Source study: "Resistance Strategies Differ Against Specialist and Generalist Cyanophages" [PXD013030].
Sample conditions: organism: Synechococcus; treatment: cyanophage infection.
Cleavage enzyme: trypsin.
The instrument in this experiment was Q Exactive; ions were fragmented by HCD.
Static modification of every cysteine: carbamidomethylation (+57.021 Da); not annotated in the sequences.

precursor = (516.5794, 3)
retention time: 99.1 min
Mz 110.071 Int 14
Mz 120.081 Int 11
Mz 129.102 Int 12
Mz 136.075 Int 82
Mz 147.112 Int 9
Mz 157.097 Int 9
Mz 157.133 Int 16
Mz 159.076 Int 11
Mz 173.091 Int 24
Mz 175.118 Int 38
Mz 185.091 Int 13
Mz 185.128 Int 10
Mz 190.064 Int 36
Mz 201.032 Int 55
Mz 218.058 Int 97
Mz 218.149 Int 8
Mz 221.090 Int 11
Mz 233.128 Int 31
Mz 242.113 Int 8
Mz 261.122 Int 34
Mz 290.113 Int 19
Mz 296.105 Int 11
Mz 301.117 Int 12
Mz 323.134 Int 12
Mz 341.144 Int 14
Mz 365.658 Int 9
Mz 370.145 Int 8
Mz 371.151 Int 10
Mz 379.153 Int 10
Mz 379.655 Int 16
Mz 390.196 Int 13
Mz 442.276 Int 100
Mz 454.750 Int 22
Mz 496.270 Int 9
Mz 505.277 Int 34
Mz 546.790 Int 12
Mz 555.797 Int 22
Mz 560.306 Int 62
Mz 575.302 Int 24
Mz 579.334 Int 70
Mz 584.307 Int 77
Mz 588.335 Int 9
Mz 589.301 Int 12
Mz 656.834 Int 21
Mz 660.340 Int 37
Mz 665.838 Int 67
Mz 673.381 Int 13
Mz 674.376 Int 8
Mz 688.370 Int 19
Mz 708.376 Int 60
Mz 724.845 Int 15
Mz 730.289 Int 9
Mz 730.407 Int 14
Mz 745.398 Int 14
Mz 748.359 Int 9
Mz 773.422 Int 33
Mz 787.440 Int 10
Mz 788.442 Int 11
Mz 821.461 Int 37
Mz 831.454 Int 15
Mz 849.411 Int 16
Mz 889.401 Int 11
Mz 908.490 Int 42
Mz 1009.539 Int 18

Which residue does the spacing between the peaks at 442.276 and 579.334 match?
The interval measures 137.058 and matches histidine (H), residue mass 137.059.

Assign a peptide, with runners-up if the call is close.
GCYGTTSIEHPAVR
Chance of being right: 0.99

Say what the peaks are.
[(110.071, "Imm-H"), (136.075, "Imm-Y"), (159.076, "internal GT"), (175.118, "y1"), (190.064, "a2"), (218.058, "b2"), (221.090, "internal YG"), (442.276, "y4"), (454.750, "y8++"), (496.270, "y9-H2O++"), (505.277, "y9++"), (546.790, "y10-H2O++"), (555.797, "y10++"), (575.302, "y11-H2O++"), (579.334, "y5"), (584.307, "y11++"), (656.834, "y12-H2O++"), (665.838, "y12++"), (708.376, "y6"), (821.461, "y7"), (908.490, "y8"), (1009.539, "y9")]

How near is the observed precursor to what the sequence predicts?
The expected m/z is 516.5806, making the error -2.2 ppm.

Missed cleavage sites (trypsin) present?
No missed cleavages.